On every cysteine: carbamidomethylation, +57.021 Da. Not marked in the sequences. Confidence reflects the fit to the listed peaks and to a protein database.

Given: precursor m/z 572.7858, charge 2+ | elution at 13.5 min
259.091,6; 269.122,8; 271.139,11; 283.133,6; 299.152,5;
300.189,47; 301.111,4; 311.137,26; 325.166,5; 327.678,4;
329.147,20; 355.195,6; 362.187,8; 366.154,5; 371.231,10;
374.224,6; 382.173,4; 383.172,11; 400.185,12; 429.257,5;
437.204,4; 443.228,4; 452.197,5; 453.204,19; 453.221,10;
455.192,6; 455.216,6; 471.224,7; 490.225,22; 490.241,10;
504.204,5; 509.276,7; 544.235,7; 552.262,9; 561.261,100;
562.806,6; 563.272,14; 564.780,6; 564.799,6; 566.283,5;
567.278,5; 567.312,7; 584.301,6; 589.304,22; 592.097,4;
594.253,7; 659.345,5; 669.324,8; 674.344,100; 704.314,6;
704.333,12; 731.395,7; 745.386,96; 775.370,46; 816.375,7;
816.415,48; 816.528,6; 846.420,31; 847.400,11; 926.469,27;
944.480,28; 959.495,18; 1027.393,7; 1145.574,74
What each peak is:
m/z 490.225: y4+
m/z 561.261: y5+
m/z 674.344: y6+
m/z 745.386: y7+
m/z 816.415: y8+
m/z 944.480: y9+
m/z 329.147: b3+
m/z 400.185: b4+
m/z 471.224: b5+
m/z 584.301: b6+
m/z 544.235: y5-NH3+
m/z 926.469: y9-H2O+
m/z 311.137: b3-H2O+
m/z 382.173: b4-H2O+
m/z 453.204: b5-H2O+
m/z 566.283: b6-H2O+
m/z 567.278: b6-NH3+
m/z 443.228: a5+
m/z 259.091: internal EE
m/z 271.139: internal AQA
Best candidate: EAQAALAEEGR (99%)
Modifications: none | Theoretical neutral mass: 1143.5520 Da | Error: +4.4 ppm | Cleavages seen: 6 of 10 | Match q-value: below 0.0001 | From protein: Probable GTP-binding protein EngB (engB, Q576T9) | Position in protein: 23-33 | Organism: Brucella abortus | Precursor neutral mass: 1143.557 Da | Order taken from the database: E1-A2, E8-R11

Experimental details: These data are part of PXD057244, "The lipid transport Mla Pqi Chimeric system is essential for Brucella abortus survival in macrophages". The origin of the sample is Brucella abortus. The sample: material: cell lysate; extract: Strep-tag affinity pull-down of MpcA (MagStrep XT beads). Enzymatic digestion was performed using trypsin. Data were collected on timsTOF Pro.